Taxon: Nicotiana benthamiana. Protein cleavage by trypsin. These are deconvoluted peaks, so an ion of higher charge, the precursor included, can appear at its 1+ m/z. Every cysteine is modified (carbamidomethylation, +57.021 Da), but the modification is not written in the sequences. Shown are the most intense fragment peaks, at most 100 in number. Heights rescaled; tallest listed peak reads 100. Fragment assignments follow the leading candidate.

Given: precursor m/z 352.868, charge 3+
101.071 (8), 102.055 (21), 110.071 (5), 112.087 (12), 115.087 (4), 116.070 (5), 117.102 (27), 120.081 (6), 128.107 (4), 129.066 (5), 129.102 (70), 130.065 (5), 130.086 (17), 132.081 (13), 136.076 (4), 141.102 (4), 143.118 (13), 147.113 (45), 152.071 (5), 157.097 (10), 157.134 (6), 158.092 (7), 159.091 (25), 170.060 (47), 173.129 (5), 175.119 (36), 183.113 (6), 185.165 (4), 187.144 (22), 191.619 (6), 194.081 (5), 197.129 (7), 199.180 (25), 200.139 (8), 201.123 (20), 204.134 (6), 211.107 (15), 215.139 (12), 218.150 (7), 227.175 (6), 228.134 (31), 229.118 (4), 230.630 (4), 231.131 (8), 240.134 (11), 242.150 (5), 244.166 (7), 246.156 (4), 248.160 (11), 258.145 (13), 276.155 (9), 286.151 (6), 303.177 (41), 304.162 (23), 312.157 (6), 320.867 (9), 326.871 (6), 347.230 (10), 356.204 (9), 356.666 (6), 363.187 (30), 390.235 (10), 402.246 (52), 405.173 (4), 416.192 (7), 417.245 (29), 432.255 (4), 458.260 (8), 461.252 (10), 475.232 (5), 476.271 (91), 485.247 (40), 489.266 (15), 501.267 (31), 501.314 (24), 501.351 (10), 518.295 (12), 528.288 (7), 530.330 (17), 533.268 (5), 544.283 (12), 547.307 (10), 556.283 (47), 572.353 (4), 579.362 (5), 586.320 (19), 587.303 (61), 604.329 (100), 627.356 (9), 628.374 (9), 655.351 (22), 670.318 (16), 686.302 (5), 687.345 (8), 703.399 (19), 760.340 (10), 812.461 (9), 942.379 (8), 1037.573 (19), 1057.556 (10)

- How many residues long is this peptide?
  A total of 10 residues.

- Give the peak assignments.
  101.071 immonium Q, 102.055 immonium E, 112.087 immonium R-NH3, 158.092 y1-NH3, 175.119 y1, 246.156 y2, 286.151 y3-NH3, 303.177 y3, 356.204 b3, 402.246 y4, 485.247 b4, 501.314 y5, 528.288 a5, 556.283 b5, 572.353 y6, 627.356 a6, 655.351 b6

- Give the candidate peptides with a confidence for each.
  RAQEAVVGAR
Match confidence: secure, 99%

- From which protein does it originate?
  ATP synthase gamma chain, chloroplastic (ATPC, P29790, Nicotiana tabacum), residues 87 to 96; number of other genes with the same peptide: 1.